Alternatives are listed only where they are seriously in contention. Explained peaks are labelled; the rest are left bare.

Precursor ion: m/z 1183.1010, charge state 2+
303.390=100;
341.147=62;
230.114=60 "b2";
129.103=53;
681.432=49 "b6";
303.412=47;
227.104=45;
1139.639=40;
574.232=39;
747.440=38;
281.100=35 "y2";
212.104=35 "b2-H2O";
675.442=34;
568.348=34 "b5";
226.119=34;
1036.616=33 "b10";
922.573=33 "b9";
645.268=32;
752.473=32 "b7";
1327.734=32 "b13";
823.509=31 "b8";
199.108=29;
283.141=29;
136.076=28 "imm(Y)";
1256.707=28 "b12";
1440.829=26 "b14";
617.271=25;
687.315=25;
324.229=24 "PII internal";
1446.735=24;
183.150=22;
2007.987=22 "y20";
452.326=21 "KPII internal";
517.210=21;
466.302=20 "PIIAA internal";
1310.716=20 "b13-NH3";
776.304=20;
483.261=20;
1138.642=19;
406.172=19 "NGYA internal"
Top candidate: TQKPIIAAVNGYALGGGC[+57.0215]ELAMM
Confidence in the match: 99%
Formula: C102H169N27O31S3
Mass error: +9.9 ppm
Cleavages seen: 12 of 22
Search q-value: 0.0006
Protein match: Probable enoyl-CoA hydratase, mitochondrial (Echs1, Q7JR58)
Location: 131-153
Protein's organism: Drosophila melanogaster
Neutral mass: 2364.187 Da
Cleavage: one end was not made by the enzyme
Residues whose order the peaks leave open: T1-Q2, P4-I5, G11-Y12, G15-A21

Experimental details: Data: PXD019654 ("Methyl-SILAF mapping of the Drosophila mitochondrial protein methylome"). This sample is of Drosophila melanogaster origin. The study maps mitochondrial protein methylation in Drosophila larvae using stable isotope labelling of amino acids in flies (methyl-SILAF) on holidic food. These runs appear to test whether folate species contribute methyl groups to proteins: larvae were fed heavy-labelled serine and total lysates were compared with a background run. enzyme=trypsin. These are HCD spectra.